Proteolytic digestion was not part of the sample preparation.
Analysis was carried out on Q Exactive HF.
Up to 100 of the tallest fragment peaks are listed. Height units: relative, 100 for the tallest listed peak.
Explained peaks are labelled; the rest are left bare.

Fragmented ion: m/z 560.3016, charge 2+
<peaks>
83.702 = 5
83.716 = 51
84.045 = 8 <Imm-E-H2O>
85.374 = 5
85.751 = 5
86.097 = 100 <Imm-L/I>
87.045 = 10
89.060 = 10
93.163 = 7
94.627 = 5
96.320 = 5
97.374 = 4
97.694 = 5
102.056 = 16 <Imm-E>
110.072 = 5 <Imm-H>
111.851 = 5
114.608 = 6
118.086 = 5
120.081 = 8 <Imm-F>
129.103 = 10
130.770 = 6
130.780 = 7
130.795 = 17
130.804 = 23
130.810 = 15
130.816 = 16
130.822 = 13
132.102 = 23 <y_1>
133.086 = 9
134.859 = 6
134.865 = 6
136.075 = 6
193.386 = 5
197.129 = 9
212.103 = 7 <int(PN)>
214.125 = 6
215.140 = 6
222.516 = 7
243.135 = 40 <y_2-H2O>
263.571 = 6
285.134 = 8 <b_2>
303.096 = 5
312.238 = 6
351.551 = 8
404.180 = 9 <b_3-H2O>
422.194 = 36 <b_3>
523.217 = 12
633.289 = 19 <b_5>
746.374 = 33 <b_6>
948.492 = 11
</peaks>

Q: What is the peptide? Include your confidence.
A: FHHPNILEL
Estimated confidence: 99%

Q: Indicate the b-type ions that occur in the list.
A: b2, b3, b5 and b6.

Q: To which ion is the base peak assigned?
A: The m/z 86.097 peak is Imm-L/I, meaning the immonium ion of leucine or isoleucine.